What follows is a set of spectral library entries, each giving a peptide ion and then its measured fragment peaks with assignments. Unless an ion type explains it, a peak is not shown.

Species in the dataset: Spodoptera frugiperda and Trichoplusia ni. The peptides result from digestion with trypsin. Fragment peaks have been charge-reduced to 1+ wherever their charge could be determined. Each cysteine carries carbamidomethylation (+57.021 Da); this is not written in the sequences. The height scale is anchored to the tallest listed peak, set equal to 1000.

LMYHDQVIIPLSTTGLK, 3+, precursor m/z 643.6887
(110.07;68) <H immonium>
(129.10;62) <y1-H2O>
(130.09;36) <y1-NH3>
(136.08;25) <Y immonium>
(147.11;63) <y1>
(183.15;237) <internal IP-CO>
(211.14;117) <internal IP>
(217.14;32) <a2>
(253.09;34) <internal HD>
(260.20;24) <y2>
(280.17;24) <internal PLS-H2O>
(298.18;57) <internal PLS>
(301.13;33) <internal YH>
(317.22;69) <y3>
(347.16;21) <internal STTG>
(381.15;30) <internal HDQ>
(416.16;38) <internal YHD>
(418.27;96) <y4>
(480.22;43) <internal HDQV>
(517.26;27) <a4>
(519.31;68) <y5>
(544.22;26) <internal YHDQ>
(545.26;41) <b4>
(606.35;306) <y6>
(660.28;92) <b5>
(719.43;159) <y7>
(760.34;29) <a6>
(788.34;327) <b6>
(798.47;44) <y8-H2O>
(816.48;1000) <y8>
(859.41;275) <a7>
(870.38;35) <b7-NH3>
(887.41;598) <b7>
(929.57;85) <y9>
(972.50;61) <a8>
(1000.49;210) <b8>
ID confidence: high

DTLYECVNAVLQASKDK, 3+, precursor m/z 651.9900
(129.10;472) <y1-H2O>
(130.09;214) <y1-NH3>
(133.04;162) <C(cam) immonium>
(136.08;1000) <Y immonium>
(147.11;322) <y1>
(189.09;346) <a2>
(199.07;229) <b2-H2O>
(217.08;348) <b2>
(312.16;375) <b3-H2O>
(453.14;112) <internal YEC>
(477.27;181) <y4>
(548.31;203) <y5>
(676.37;120) <y6>
(789.45;391) <y7>
(888.52;209) <y8>
(959.56;184) <y9>
(1073.60;380) <y10>
ID confidence: high